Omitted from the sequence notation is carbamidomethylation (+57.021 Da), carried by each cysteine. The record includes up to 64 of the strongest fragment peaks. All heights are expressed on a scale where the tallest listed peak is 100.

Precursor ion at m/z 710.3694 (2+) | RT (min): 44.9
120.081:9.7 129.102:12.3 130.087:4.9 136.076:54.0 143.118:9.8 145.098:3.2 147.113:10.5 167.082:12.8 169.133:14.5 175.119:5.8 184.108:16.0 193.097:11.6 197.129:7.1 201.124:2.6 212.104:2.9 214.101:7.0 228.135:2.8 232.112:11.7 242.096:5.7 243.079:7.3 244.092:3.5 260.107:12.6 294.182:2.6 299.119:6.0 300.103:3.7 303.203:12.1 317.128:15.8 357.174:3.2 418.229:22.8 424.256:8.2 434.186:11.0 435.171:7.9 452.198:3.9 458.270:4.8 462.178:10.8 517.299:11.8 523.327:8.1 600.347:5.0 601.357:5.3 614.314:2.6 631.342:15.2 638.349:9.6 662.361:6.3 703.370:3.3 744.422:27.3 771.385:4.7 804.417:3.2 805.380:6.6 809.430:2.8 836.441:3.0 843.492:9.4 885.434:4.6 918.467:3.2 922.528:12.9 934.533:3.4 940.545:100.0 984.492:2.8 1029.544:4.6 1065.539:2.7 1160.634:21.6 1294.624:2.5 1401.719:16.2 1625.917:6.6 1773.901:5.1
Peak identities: y1 +K at 147.113; y3 +GV at 303.203; y4 +N[Deamidated] at 418.229; y5 +V at 517.299; y6 +N at 631.342; y7 +L at 744.422; y8 +V at 843.492; y9 +P at 940.545; y11 +GY at 1160.634; b2 +QM at 260.107; b3 +G at 317.128; y1-H2O at 129.102; y1-NH3 at 130.087; y6-NH3 at 614.314; b2-H2O at 242.096; b2-NH3 at 243.079; b3-H2O at 299.119; b3-NH3 at 300.103; b4-H2O at 462.178; b7-H2O at 771.385; b8-H2O at 885.434; b9-H2O at 984.492; a2 at 232.112; internal PV-CO at 169.133; internal PV at 197.129; internal LN at 228.135; internal PVLN at 424.256; internal PVLNV at 523.327; internal PVLNVN[Deamidated] at 638.349; immonium Y at 136.076
ID: QMGYPVLNVN[Deamidated]GVK, 0.99
Mods: deamidation on N10
Precursor error: +1.0 ppm
Matched intensity: 68%
Backbone bonds with an ion: 10 of 12
Taxon: Homo sapiens
Observed mass: 1418.724 Da

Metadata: This sample is of Homo sapiens origin. Experimental condition: material: laser-microdissected glomeruli (FFPE kidney biopsy). The proteins underwent trypsin digestion.